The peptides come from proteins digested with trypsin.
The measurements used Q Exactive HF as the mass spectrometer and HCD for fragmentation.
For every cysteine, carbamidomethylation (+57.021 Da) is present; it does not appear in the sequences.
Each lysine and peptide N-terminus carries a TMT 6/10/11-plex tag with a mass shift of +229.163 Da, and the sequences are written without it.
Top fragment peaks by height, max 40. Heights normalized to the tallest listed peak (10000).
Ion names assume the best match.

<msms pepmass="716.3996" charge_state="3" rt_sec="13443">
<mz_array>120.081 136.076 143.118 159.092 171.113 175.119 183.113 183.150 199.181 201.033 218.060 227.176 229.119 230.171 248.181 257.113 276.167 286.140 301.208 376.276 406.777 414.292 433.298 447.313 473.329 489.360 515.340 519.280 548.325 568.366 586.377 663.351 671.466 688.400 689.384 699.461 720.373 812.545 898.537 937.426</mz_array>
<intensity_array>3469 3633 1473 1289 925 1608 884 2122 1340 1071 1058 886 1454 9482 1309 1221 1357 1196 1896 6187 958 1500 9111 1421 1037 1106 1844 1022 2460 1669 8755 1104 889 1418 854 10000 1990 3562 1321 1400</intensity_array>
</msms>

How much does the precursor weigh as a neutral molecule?
2146.177 Da, obtained as 3 × (m/z − 1.00728).

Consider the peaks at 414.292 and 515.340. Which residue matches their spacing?
Subtraction gives 101.048, which matches the residue mass of threonine (T) (101.048).

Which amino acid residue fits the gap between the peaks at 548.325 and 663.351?
The gap amounts to 115.026; the matching residue is aspartate (D) at residue mass 115.027.

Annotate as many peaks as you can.
internal GI-CO 143.118; internal GI 171.113; internal IL-CO 199.181; internal GC 218.060; internal IL 227.176; internal LD 229.119; intact tag 230.171; internal LDG 286.140; b1 301.208; y1 376.276; b2 414.292; y2 433.298; b3 515.340; y3 548.325; b4-H2O 568.366; b4 586.377; y4 663.351; a5 671.466; b5 699.461; y5 720.373; b6 812.545; y7 937.426

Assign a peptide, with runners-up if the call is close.
ALTAILLDGIGCGDDGK (prob. 0.99)

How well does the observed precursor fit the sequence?
m/z (calc) = 716.3976; error = +2.8 ppm.

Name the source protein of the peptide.
Fe/B12 periplasmic-binding domain-containing protein (EMIHUDRAFT_54552, R1EBU0), residues 185 to 201.